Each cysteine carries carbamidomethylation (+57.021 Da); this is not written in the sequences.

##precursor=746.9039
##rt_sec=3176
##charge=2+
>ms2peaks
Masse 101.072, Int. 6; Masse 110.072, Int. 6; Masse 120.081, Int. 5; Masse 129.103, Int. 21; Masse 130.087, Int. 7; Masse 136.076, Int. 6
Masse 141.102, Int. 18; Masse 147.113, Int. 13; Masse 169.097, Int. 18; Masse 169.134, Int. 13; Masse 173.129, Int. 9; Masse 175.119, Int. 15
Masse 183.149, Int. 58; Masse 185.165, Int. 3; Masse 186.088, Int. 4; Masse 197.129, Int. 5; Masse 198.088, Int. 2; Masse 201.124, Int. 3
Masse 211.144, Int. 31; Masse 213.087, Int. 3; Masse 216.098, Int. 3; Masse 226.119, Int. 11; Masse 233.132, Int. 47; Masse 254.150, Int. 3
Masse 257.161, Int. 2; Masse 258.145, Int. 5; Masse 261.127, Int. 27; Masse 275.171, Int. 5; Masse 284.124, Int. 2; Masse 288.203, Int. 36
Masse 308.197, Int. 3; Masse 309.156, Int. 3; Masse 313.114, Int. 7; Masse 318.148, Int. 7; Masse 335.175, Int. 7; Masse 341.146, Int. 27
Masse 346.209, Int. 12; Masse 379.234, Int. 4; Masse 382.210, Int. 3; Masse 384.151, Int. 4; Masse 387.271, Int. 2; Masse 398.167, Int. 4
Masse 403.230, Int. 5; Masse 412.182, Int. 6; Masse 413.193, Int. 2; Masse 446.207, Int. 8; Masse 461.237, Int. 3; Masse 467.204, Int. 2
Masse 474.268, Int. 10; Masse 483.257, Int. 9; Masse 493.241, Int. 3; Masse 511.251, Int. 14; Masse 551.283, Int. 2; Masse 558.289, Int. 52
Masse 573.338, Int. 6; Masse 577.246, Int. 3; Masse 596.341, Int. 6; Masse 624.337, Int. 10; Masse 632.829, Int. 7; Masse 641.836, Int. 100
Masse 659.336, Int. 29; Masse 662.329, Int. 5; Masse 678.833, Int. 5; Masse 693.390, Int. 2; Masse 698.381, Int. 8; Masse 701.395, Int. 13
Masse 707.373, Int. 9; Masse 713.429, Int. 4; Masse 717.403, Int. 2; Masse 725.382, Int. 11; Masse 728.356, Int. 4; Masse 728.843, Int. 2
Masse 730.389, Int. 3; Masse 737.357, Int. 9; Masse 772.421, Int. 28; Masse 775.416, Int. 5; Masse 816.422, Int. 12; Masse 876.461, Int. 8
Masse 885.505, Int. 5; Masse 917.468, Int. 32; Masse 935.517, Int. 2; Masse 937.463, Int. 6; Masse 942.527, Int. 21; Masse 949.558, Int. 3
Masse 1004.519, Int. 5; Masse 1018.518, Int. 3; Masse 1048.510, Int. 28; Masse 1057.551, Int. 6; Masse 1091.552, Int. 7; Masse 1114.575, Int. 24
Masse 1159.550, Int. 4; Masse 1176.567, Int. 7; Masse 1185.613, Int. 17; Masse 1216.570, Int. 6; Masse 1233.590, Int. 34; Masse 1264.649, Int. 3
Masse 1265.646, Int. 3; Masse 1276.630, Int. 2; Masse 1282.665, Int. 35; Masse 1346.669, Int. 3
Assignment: PLPAGDGLLTPDAQK (prob. 99%)
PTMs: none
Formula: C66H109N17O22
Calculated mass: 1491.7933 Da
Matched intensity: 54%
Bonds covered: 14 of 14
From protein: C-Jun-amino-terminal kinase-interacting protein 4 (SPAG9, O60271)
Residues: 208-222
Observed mass: 1491.793 Da
Residues whose order the peaks leave open: none
Assigned peaks: 641.836 = y13++ | 183.149 = a2 | 558.289 = y5 | 1282.665 = y13 | 211.144 = b2 | 659.336 = y6 | 772.421 = y7 | 341.146 = internal PAGD | 1114.575 = y11 | 129.103 = y1-H2O | 942.527 = y9 | 141.102 = internal PA-CO | 169.097 = internal PA | 1185.613 = y12 | 511.251 = internal PAGDGL | 147.113 = y1 | 346.209 = y3 | 226.119 = internal PAG | 698.381 = y14++ | 632.829 = y13-H2O++ | 130.087 = y1-NH3 | 1057.551 = y10 | 101.072 = imm. Q | 412.182 = internal PDAQ | 258.145 = y2-NH3 | 275.171 = y2 | 885.505 = y8 | 379.234 = b4 | 398.167 = internal PAGDG | 308.197 = b3 | 461.237 = y4 | 1265.646 = y13-NH3 | 213.087 = internal PD | 1264.649 = y13-H2O | 257.161 = y2-H2O | 551.283 = b6 | 284.124 = internal PDA | 935.517 = b10

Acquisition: The biological material was derived from Homo sapiens. Sample details: material: kidney tissue; method: LC-MS/MS, Q Exactive HF. Fragmentation type: HCD.